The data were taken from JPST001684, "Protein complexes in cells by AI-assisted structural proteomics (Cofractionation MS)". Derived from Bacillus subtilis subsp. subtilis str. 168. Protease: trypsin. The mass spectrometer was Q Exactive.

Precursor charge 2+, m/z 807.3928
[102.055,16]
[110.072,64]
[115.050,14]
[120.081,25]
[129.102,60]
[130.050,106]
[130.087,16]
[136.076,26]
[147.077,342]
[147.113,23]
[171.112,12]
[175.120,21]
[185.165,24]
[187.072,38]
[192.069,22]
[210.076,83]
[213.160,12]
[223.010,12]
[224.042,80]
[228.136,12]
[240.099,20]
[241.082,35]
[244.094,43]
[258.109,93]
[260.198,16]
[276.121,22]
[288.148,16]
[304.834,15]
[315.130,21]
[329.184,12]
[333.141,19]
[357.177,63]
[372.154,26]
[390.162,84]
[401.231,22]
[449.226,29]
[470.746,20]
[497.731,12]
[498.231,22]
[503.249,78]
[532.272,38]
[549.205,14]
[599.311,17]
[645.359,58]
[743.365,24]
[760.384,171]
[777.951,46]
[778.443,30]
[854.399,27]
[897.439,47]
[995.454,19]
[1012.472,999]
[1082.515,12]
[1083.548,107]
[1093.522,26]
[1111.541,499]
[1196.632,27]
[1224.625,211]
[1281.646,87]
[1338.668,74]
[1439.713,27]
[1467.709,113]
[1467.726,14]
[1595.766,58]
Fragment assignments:
147.077	y1
276.121	y2
333.141	y3
390.162	y4
503.249	y5
854.399	y8
1082.515	y10
288.148	b2
401.231	b3
532.272	b4
645.359	b5
760.384	b6
897.439	b7
449.226	b7++
1012.472	b8
1111.541	b9
1224.625	b10
1281.646	b11
1338.668	b12
1467.709	b13
130.050	y1-NH3
258.109	y2-H2O
315.130	y3-H2O
372.154	y4-H2O
743.365	b6-NH3
995.454	b8-NH3
497.731	b8-H2O++
498.231	b8-NH3++
1093.522	b9-H2O
1083.548	a9
1196.632	a10
1439.713	a13
115.050	internal GG
171.112	internal LG
185.165	internal VL-CO
187.072	internal GE
213.160	internal VL
228.136	internal LGG
244.094	internal GGE
357.177	internal LGGE
102.055	immonium E
110.072	immonium H
Ranked matches:
  RMLMLDHDVLGGEQ: 0.99
Modified residues: none
Calculated mass: 1612.7701 Da
Mass error: +0.6 ppm
Matched intensity: 85%
Bonds covered: 12 of 13
Protein match: N-acetyl-alpha-D-glucosaminyl L-malate deacetylase 1 (bshB1, P42981)
Organism: Bacillus subtilis
Residues the ladder does not order: R1-M2